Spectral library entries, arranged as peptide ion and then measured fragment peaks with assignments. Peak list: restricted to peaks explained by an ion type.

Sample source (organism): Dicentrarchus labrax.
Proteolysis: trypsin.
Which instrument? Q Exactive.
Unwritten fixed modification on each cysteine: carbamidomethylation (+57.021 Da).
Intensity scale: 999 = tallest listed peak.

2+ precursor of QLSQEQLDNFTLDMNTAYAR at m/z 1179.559
175.1192  313 <y1>
198.0875  196 <internal SQ-H2O>
214.1549  293 <a2>
216.0979  398 <internal SQ>
242.1500  257 <b2>
246.1565  206 <y2>
311.1713  230 <b3-H2O>
329.1822  220 <b3>
345.1402  197 <internal SQE>
409.2198  344 <y3>
440.2138  235 <b4-NH3>
473.1994  169 <internal SQEQ>
480.2571  299 <y4>
569.2540  360 <b5-NH3>
581.3065  179 <y5>
586.2819  184 <b5>
695.3461  378 <y6>
810.4010  193 <b7-NH3>
826.3870  746 <y7>
941.4139  695 <y8>
1054.4963  614 <y9>
1155.5490  959 <y10>
1170.5509  188 <p-H2O²⁺>
1186.5431  167 <b10-NH3>
1302.6190  432 <y11>
1416.6594  503 <y12>
1514.6722  224 <y13-NH3>
1531.6858  999 <y13>
1644.7720  472 <y14>
1772.8304  299 <y15>
1901.8619  171 <y16>
2116.9614  266 <y18>
Certainty: confident, 99%